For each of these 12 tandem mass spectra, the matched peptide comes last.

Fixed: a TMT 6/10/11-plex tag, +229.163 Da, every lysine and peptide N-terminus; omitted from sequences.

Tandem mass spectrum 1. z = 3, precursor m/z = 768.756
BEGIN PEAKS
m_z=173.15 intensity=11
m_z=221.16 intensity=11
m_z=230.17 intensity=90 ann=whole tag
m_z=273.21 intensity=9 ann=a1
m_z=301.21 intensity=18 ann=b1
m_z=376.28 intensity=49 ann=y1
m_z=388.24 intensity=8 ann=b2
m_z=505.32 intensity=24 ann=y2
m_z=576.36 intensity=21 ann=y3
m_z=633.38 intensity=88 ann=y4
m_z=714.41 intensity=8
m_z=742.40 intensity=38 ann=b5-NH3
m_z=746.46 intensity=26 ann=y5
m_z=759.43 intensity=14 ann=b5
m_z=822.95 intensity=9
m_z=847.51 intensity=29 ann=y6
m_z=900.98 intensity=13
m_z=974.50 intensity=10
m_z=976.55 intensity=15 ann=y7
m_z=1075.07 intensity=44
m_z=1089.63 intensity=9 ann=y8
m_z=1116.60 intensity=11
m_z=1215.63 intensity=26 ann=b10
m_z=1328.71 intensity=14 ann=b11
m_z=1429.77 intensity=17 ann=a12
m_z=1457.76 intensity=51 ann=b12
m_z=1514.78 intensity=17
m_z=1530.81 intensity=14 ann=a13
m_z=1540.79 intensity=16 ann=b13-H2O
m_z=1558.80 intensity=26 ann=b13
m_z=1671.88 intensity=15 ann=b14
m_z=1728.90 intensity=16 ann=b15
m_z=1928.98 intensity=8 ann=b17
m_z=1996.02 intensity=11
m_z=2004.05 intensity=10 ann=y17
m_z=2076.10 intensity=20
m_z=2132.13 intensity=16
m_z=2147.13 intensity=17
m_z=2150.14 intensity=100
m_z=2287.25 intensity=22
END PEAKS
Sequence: ASQSRPNSSALETLGAEK (99%)
Modifications: only the fixed ones
Formula: C91[13C]8H168N26[15N]2O34
Cleavages seen: 11 of 17
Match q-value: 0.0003

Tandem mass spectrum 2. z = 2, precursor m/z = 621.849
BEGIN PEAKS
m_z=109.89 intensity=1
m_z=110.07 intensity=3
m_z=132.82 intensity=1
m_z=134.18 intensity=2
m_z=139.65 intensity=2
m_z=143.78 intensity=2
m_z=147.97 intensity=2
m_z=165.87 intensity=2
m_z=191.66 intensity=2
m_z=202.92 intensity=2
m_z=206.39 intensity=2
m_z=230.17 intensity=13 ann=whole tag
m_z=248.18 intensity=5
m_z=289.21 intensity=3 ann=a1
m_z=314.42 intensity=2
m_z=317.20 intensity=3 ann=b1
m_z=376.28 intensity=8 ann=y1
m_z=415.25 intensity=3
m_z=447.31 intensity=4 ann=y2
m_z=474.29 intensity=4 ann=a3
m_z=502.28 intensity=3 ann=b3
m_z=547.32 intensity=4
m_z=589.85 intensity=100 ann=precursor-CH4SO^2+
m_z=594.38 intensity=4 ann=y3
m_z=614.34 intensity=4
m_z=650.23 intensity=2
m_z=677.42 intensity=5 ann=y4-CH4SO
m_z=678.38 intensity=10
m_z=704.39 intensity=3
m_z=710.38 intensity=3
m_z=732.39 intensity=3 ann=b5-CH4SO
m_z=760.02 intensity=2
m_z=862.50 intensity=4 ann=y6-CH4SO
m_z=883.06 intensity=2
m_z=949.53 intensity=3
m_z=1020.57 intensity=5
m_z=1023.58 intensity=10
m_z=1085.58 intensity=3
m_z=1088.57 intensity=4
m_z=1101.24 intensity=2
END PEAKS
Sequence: SGQM(+15.99)FAK (90%)
Modifications: oxidation on M4
Formula: C49[13C]8H93N11[15N]2O15S
Cleavages seen: 5 of 6
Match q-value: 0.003

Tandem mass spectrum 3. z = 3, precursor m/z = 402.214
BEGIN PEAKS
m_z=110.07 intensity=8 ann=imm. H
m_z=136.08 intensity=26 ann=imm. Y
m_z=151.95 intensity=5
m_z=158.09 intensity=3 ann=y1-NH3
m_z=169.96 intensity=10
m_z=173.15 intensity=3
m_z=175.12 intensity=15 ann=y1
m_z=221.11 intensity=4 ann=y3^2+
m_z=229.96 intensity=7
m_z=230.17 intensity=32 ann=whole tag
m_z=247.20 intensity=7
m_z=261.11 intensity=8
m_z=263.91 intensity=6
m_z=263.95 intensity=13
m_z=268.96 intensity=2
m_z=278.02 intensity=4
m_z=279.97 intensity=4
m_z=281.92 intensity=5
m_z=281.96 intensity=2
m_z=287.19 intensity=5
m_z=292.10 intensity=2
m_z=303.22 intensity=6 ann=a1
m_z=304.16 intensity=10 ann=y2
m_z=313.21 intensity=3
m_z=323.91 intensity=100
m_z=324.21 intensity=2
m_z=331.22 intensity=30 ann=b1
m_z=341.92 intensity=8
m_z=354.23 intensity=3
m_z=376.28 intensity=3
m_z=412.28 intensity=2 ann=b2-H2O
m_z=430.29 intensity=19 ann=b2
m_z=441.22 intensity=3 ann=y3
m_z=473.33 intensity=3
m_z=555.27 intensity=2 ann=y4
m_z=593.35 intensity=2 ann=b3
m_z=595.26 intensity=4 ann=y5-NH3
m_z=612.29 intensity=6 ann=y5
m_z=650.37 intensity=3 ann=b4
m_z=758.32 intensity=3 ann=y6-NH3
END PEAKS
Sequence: TVYGNHER (99%)
Modifications: only the fixed ones
Formula: C49[13C]4H82N15[15N]O16
Cleavages seen: 7 of 7
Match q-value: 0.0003

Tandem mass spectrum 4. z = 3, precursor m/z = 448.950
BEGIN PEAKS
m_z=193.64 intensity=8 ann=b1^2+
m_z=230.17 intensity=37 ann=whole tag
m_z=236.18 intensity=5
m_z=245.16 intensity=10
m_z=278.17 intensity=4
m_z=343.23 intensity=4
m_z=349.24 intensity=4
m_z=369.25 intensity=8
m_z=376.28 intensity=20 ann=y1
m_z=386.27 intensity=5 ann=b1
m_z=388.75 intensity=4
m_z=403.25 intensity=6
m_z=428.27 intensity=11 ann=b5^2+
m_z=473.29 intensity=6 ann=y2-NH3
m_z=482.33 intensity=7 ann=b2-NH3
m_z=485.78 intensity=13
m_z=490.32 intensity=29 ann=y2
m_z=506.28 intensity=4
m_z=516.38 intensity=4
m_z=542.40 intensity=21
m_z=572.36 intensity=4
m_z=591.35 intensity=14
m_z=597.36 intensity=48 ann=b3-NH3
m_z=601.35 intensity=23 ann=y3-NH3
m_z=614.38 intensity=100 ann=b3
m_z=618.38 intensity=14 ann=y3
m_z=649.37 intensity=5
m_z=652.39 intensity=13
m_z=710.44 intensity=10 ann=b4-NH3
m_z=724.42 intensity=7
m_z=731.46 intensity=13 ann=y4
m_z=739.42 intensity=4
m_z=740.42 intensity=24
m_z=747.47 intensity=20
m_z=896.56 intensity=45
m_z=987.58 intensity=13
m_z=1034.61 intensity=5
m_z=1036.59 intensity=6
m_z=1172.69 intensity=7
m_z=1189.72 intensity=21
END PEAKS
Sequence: RLDIQNK (99%)
Modifications: only the fixed ones
Formula: C53[13C]8H107N15[15N]2O16
Cleavages seen: 5 of 6
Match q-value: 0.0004

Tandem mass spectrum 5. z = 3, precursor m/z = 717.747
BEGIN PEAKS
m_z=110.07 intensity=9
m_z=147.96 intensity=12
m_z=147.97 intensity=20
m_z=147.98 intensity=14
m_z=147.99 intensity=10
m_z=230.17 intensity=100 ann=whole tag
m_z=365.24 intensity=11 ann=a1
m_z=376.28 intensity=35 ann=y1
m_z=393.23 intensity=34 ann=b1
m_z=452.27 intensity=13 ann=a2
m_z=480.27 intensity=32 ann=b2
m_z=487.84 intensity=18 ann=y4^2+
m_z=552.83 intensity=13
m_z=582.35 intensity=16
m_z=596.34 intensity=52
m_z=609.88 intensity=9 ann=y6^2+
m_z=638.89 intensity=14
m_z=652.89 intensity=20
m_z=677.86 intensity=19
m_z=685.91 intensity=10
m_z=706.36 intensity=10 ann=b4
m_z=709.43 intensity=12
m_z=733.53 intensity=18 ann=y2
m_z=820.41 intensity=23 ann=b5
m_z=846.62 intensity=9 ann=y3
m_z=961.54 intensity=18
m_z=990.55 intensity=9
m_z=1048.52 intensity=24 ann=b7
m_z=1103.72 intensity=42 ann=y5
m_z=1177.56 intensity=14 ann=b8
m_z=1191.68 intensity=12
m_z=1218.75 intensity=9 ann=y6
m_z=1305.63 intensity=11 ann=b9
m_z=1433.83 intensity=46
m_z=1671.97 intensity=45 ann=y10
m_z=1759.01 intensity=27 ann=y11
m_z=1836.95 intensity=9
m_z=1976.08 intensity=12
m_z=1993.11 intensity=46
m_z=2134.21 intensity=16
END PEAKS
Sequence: YSPENLDEQIKK (99%)
Modifications: only the fixed ones
Formula: C88[13C]12H162N19[15N]3O29
Cleavages seen: 10 of 11
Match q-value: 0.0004

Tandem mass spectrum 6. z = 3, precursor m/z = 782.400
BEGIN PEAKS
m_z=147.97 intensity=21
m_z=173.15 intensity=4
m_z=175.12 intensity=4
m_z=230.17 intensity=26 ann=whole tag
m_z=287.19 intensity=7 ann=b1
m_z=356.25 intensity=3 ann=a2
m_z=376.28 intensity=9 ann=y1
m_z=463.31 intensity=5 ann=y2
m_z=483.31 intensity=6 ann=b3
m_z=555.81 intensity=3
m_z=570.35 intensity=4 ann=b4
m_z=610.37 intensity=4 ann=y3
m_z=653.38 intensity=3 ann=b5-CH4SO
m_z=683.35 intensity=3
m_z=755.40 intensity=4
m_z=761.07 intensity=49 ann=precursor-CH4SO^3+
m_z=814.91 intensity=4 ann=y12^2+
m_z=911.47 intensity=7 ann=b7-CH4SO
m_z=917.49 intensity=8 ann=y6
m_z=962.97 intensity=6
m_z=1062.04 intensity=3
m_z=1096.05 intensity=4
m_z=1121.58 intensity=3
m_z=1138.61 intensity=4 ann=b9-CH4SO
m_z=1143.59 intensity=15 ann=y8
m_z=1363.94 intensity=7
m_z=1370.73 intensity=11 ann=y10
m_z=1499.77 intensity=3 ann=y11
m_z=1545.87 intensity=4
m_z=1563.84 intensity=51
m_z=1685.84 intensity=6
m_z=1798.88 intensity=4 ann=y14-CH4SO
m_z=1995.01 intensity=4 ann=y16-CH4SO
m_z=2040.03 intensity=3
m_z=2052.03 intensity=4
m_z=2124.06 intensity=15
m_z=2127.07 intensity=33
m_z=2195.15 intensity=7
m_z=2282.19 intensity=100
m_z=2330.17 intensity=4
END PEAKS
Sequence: GPVSM(+15.99)EEARPEGSYFSK (99%)
Modifications: oxidation on M5
Formula: C97[13C]8H163N23[15N]2O33S
Cleavages seen: 11 of 16
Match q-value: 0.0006

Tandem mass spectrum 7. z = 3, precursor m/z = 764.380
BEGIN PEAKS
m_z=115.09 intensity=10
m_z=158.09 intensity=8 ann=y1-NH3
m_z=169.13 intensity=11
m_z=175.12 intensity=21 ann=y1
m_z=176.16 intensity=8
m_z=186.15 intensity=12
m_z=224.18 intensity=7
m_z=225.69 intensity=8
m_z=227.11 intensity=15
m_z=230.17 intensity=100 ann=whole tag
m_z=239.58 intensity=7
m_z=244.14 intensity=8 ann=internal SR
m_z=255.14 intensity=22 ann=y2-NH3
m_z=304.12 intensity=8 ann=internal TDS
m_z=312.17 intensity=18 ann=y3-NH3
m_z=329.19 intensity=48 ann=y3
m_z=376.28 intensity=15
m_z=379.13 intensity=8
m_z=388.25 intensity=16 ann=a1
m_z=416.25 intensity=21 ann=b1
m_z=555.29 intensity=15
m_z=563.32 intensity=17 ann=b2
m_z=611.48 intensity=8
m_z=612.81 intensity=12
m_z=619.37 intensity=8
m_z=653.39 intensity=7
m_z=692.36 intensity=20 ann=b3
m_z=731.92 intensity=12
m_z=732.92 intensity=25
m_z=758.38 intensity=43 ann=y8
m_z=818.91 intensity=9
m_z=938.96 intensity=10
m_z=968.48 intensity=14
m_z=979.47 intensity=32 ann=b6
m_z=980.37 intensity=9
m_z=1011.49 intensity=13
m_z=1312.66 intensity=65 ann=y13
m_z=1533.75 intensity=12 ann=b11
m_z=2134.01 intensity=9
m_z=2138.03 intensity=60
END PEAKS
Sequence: WFEATDSRPVDTAAGEGPR (90%)
Modifications: only the fixed ones
Formula: C97[13C]4H152N27[15N]O33
Cleavages seen: 7 of 18
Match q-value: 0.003

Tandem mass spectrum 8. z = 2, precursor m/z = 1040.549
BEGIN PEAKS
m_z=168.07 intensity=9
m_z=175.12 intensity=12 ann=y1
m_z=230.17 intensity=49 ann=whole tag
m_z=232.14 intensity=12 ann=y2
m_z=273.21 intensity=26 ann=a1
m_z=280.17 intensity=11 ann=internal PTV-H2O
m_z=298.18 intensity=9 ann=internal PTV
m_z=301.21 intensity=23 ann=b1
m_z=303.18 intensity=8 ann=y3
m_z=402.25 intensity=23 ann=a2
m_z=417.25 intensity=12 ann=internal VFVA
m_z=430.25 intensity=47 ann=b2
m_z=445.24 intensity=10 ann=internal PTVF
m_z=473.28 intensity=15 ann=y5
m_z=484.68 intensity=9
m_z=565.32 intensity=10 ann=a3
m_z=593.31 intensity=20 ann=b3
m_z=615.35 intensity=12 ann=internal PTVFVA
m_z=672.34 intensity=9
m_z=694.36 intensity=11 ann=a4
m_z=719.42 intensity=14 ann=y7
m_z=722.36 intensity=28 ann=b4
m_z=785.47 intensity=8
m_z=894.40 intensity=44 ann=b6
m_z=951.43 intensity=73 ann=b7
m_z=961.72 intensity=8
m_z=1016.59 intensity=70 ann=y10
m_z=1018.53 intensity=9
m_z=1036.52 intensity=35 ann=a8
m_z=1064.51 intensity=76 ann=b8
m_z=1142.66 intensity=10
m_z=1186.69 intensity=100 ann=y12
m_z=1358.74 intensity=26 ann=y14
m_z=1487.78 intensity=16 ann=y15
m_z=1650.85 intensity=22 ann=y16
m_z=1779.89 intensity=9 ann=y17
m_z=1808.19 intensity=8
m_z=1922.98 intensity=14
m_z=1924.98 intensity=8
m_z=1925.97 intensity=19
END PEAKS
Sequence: AEYEGDGIPTVFVAVAGR (99%)
Modifications: only the fixed ones
Formula: C91[13C]4H147N22[15N]O29
Cleavages seen: 12 of 17
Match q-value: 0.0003

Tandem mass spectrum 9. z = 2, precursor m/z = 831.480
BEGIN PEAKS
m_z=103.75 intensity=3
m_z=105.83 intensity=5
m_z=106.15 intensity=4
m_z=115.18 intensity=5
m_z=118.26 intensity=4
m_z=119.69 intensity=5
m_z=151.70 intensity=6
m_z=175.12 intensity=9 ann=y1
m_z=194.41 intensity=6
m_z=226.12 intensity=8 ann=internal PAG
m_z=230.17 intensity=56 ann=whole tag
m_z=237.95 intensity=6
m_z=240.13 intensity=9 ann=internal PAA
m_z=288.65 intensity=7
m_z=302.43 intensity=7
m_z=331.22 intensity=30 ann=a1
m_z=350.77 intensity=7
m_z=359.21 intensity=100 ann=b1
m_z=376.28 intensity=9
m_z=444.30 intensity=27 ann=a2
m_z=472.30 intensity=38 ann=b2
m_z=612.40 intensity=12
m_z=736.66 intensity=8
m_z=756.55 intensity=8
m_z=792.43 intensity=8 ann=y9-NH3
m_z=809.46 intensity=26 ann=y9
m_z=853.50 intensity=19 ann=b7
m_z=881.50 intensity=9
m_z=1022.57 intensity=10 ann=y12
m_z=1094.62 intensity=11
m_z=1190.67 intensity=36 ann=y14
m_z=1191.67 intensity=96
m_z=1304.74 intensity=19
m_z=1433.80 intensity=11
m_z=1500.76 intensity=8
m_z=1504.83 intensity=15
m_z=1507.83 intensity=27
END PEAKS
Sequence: ELPAAAAPAGPAGLAR (90%)
Modifications: only the fixed ones
Formula: C71[13C]4H125N20[15N]O21
Cleavages seen: 5 of 15
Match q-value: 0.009

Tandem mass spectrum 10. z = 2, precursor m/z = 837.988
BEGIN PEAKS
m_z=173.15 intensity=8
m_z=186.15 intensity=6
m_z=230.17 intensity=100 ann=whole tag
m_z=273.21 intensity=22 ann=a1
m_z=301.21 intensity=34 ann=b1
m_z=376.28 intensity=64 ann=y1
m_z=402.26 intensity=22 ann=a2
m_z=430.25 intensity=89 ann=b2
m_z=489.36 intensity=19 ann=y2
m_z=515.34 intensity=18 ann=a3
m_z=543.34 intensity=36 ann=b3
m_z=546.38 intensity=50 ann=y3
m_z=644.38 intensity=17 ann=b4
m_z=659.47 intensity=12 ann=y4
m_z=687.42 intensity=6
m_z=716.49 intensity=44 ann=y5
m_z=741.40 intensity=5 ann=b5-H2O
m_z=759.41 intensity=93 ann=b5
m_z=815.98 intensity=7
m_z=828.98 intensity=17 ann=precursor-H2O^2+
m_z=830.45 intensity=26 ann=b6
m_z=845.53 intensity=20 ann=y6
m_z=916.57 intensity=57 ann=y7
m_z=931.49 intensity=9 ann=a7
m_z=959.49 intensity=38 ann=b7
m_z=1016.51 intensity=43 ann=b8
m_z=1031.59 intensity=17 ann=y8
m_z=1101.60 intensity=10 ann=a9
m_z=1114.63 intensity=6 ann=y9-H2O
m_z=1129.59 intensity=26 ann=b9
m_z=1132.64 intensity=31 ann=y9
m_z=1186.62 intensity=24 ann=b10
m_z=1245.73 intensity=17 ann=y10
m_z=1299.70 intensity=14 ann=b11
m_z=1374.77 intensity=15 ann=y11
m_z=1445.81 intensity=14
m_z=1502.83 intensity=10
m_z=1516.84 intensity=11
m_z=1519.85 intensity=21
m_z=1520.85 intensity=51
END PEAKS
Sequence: AEITDAEGLGLK (99%)
Modifications: only the fixed ones
Formula: C68[13C]8H129N15[15N]2O24
Cleavages seen: 11 of 11
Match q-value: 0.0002

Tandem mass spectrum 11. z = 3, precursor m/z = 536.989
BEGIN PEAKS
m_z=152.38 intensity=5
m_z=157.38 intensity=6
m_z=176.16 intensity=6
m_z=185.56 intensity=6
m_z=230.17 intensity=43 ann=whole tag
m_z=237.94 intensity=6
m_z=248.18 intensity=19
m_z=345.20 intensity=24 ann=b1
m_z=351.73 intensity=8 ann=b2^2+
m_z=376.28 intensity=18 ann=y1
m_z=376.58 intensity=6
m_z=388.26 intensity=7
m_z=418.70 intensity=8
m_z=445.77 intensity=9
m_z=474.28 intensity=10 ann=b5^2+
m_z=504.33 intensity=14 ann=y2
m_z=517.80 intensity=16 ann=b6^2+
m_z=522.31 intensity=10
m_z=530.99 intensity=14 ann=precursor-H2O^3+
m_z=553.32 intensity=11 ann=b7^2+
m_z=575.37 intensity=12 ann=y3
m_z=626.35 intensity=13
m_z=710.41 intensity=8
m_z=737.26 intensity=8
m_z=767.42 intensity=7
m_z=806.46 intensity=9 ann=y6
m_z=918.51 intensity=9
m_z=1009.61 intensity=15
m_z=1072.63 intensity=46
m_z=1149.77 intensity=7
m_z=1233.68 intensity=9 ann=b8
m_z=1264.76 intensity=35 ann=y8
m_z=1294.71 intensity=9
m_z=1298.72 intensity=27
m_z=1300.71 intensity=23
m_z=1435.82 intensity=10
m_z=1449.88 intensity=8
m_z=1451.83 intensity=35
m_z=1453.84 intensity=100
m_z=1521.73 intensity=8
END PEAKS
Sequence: DKTGSSAQK (99%)
Modifications: only the fixed ones
Formula: C60[13C]12H124N15[15N]3O22
Cleavages seen: 7 of 8
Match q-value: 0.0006

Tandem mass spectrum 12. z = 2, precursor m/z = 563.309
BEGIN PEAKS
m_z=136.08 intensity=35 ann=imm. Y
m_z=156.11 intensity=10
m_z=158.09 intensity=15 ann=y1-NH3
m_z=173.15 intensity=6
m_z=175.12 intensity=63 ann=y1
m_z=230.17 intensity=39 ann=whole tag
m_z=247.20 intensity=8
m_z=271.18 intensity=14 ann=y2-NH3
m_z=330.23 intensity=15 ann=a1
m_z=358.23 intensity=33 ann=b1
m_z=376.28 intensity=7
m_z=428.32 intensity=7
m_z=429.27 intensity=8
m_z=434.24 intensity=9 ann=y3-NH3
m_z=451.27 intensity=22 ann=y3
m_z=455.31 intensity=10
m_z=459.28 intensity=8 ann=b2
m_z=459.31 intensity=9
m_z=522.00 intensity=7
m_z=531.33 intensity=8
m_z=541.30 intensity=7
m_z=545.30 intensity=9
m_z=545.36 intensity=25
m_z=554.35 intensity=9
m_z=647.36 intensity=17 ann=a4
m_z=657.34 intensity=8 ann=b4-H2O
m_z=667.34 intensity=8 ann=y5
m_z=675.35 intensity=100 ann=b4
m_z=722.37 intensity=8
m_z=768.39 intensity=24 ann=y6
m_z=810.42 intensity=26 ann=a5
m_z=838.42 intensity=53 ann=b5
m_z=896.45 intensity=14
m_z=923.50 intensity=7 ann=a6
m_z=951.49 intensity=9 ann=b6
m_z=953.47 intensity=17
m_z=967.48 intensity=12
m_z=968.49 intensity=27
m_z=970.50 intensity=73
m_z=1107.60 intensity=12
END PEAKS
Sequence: QTSEYLR (95%)
Modifications: only the fixed ones
Formula: C46[13C]4H81N12[15N]O16
Cleavages seen: 5 of 6
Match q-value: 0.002

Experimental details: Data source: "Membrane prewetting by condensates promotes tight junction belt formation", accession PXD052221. Taxon: Canis lupus familiaris. The proteins had been digested by trypsin. The spectra were recorded on Orbitrap Fusion Lumos.